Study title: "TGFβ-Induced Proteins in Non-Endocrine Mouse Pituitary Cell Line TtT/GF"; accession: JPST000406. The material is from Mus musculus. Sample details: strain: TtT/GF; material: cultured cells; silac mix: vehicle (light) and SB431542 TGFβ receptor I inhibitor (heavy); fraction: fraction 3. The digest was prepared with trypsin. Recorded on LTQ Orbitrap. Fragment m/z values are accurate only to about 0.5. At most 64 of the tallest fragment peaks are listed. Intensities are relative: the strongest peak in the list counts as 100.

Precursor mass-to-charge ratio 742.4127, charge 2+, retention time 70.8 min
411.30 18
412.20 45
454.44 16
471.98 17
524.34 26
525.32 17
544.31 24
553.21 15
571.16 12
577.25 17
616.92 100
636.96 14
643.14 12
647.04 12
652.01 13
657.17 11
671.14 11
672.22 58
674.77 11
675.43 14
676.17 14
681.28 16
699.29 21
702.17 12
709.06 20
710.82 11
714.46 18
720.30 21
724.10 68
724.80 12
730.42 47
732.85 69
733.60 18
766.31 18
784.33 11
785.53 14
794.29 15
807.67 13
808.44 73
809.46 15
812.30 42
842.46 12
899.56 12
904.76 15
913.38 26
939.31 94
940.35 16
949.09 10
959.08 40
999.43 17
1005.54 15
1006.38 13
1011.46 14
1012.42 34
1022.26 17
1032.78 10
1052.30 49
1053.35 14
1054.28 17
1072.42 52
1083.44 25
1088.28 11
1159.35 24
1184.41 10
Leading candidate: VAETAVQLFISGDK[+6.0201] (almost certain, 99%)
Chemical formula: C60[13C]6H108N16O22; Calculated mass: 1482.8025 Da; Backbone bonds with an ion: 8 of 13; Species: Mus musculus; Precursor neutral mass: 1482.811 Da; Residues whose order the peaks leave open: V1-A2, F9-I10, S11-K14
Ion assignments:
y4: 412.20
y6 +FI: 672.22
y8 +QL: 913.38
y9 +V: 1012.42
y10 +A: 1083.44
y11 +T: 1184.41
y12 2+ +E: 657.17
b5: 471.98
b6 +V: 571.16
b7 +Q: 699.29
b8 +L: 812.30
b10 +FI: 1072.42
b6-H2O: 553.21
b7-H2O: 681.28
b8-H2O: 794.29